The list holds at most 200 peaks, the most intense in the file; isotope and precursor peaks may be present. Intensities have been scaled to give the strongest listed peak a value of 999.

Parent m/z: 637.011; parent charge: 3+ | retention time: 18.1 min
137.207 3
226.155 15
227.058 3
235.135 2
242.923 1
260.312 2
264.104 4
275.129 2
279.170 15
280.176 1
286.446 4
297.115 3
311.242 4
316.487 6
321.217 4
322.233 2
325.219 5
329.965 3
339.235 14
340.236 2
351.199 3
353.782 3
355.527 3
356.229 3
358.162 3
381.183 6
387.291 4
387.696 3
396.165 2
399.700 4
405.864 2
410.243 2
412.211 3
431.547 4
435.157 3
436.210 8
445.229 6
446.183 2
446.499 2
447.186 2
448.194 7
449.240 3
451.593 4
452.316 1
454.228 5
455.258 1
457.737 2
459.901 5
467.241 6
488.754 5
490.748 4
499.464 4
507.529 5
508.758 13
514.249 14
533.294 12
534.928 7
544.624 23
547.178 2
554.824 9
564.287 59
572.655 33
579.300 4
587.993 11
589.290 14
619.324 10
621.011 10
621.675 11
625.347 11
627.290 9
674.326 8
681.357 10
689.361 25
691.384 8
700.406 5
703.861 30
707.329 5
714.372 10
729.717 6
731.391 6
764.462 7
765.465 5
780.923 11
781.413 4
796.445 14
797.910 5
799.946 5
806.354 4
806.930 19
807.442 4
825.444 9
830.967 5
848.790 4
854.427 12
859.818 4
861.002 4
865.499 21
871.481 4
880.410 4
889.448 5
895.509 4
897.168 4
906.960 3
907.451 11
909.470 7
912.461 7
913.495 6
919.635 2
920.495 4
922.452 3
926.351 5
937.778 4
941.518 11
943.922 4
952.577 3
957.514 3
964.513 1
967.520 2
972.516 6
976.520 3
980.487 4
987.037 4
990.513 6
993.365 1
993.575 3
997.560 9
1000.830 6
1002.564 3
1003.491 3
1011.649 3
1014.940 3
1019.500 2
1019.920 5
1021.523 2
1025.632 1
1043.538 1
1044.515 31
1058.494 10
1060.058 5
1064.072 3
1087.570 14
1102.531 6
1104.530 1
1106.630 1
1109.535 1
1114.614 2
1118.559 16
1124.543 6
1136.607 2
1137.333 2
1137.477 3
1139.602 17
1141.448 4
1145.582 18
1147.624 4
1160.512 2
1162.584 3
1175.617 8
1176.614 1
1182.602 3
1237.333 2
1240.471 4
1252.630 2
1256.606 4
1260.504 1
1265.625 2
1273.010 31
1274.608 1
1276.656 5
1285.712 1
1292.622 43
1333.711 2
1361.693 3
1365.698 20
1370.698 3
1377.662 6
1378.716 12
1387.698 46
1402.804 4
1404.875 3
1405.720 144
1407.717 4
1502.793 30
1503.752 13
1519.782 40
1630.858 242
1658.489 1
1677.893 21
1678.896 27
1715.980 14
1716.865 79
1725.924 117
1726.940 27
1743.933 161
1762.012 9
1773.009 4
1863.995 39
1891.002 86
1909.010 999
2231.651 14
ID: [+42.0106]-STSFARKSHTFLPKIF [secure]
PTMs: acetylation on the N-terminus | Chemical formula: C90H137N23O23 | Calculated monoisotopic mass: 1908.0258 Da | Share of listed intensity explained: 64% | Backbone bonds with an ion: 10 of 15 | Taxon: Rattus norvegicus | Observed mass: 1908.011 Da
Identified fragments: 279.170 (y(2)), 280.176 (y(2)+i), 339.235 (internal LPK), 340.236 (internal LPK+i), 445.229 (b(8)-H2O^2), 452.316 (internal LPKI), 454.228 (b(8)^2), 514.249 (b(9)-NH3^2), 564.287 (b(10)-H2O^2), 674.326 (b(6)-H2O), 764.462 (y(6)), 765.465 (y(6)+i), 796.445 (y(13)^2), 806.930 (b(14)-H2O^2), 807.442 (b(14)-NH3^2), 830.967 (y(14)-H2O^2), 865.499 (y(7)), 889.448 (b(8)-H2O), 907.451 (b(8)), 1002.564 (y(8)), 1044.515 (b(9)), 1145.582 (b(10)), 1274.608 (b(11)-H2O), 1292.622 (b(11)), 1387.698 (b(12)-H2O), 1405.720 (b(12)), 1502.793 (b(13)), 1630.858 (b(14)), 1678.896 (y(14)), 1725.924 (b(15)-H2O), 1726.940 (b(15)-H2O+i), 1743.933 (b(15)), 1762.012 (y(15)-H2O), 1909.010 (precursor)

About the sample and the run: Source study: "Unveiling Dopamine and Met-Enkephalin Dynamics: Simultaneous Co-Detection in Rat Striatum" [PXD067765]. The sample is from Rattus norvegicus. The sample: material: striatal slice releasate; extract: C18 microbead capture. Which protease was used? None; the peptides were measured undigested. Data were collected on timsTOF Pro 2.